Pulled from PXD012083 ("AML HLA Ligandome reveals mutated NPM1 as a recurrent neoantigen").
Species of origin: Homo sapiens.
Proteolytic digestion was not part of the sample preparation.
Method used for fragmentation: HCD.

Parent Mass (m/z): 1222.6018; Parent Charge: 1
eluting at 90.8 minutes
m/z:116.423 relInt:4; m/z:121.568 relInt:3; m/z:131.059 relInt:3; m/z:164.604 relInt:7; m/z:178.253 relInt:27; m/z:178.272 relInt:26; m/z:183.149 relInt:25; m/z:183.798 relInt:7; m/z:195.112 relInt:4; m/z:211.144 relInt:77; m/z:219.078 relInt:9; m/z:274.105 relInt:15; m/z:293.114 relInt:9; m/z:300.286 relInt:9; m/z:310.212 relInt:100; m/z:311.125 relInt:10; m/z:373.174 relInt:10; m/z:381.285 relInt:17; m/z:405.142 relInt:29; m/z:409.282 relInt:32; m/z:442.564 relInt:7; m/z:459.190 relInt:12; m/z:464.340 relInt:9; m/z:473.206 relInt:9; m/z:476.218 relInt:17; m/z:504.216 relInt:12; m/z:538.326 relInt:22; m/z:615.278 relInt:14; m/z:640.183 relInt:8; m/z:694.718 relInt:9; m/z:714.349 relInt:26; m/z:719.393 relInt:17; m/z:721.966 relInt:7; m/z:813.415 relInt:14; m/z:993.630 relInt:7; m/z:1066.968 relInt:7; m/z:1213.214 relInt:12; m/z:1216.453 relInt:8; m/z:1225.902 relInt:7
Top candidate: MSADVPLVVEY (prob. 99%)
Formula: C55H87N11O18S | Theoretical neutral mass: 1221.5951 Da | Error: -0.5 ppm | Share of listed intensity explained: 22% | Backbone bonds with an ion: 6 of 10 | Source protein: Proliferating cell nuclear antigen (PCNA, P12004) | Protein positions: 229-239 | Neutral mass: 1221.595 Da
Interpreted peaks:
  219.078 b(2)
  293.114 y(2)-H2O
  311.125 y(2)
  405.142 b(4)
  476.218 a(5)
  504.216 b(5)
  714.349 b(7)
  719.393 y(6)
  813.415 b(8)